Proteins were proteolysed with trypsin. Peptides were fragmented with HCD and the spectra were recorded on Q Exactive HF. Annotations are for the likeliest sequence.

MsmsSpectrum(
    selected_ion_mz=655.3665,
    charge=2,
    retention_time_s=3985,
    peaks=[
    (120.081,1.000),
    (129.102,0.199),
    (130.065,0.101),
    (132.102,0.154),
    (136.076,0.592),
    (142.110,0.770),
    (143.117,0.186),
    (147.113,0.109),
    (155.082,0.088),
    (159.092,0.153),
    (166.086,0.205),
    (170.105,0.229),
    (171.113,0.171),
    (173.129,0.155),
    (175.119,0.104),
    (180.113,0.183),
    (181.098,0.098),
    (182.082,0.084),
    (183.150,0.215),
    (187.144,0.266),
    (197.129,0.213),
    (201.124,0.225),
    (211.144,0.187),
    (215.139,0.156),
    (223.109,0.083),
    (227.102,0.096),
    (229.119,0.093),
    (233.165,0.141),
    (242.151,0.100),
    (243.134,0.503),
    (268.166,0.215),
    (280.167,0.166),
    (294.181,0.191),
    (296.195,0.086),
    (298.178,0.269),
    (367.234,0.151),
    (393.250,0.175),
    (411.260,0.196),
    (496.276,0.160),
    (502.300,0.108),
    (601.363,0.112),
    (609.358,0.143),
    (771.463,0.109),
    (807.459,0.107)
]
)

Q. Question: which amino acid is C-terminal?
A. L/I (leucine or isoleucine).

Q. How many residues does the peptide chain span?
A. It has 12 residues.

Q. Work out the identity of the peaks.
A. 132.102 (y(1) +L) | 155.082 (b(2) +PG) | 268.166 (b(3) +I) | 367.234 (b(4) +V) | 496.276 (b(5) +E) | 609.358 (b(6) +L) | 807.459 (b(8) +PT) | 243.134 (y(2)-H2O)

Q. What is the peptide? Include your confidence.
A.
* PGIVELPTLEEL | confident, 99%

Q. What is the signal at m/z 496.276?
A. The signal at m/z 496.276 is annotated b(5): the first 5 residues (PGIVE), charge 1+.

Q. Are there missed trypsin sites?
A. None.

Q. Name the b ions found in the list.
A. b2, b3, b4, b5, b6 and b8.

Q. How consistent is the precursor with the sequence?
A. The calculated m/z comes out at 655.3661, for an error of +0.6 ppm.